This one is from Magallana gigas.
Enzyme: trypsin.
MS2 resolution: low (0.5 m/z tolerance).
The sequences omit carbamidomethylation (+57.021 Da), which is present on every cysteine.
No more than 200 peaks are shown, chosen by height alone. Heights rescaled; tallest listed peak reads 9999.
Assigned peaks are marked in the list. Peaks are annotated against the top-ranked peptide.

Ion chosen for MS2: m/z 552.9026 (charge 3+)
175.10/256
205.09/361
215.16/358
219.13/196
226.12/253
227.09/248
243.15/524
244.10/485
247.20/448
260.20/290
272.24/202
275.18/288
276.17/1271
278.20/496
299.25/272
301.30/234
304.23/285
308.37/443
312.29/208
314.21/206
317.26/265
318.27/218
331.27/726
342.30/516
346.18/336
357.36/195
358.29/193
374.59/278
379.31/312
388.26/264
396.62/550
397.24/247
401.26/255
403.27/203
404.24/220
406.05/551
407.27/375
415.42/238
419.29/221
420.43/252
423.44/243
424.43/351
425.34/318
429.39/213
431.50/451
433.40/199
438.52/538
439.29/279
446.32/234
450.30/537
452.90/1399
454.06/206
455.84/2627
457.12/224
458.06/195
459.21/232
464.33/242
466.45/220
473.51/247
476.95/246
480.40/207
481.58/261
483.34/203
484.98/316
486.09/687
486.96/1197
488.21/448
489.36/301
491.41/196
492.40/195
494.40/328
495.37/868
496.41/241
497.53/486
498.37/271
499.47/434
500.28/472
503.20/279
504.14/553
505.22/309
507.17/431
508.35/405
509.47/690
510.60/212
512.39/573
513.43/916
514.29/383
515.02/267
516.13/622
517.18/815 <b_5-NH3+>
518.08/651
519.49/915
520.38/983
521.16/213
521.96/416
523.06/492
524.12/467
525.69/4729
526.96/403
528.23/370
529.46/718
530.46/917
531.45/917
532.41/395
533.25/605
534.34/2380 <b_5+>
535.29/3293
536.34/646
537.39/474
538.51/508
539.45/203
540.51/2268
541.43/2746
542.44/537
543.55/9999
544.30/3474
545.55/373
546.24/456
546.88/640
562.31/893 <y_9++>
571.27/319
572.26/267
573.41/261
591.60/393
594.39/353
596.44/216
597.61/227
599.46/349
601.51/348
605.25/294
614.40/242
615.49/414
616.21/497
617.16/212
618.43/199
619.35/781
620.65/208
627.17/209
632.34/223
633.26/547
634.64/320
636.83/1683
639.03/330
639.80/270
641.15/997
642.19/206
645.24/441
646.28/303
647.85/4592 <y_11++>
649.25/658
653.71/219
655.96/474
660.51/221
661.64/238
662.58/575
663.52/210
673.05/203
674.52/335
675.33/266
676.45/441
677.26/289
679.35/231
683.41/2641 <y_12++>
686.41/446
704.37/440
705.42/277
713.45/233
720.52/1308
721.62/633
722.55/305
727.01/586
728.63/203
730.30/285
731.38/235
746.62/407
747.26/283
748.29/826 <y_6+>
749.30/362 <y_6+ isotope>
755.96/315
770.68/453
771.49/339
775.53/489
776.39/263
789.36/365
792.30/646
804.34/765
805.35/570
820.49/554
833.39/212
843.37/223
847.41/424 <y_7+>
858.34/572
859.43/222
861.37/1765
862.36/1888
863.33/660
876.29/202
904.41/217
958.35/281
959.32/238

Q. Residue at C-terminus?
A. Residue: lysine (K).

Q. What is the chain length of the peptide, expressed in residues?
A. It has 14 residues.

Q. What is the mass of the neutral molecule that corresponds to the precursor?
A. 1655.686 Da, where the mass equals 3 times (m/z − 1.00728).

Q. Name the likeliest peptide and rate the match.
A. QYAGNEM[Oxidation]VDEGYHK
Certainty: 0.99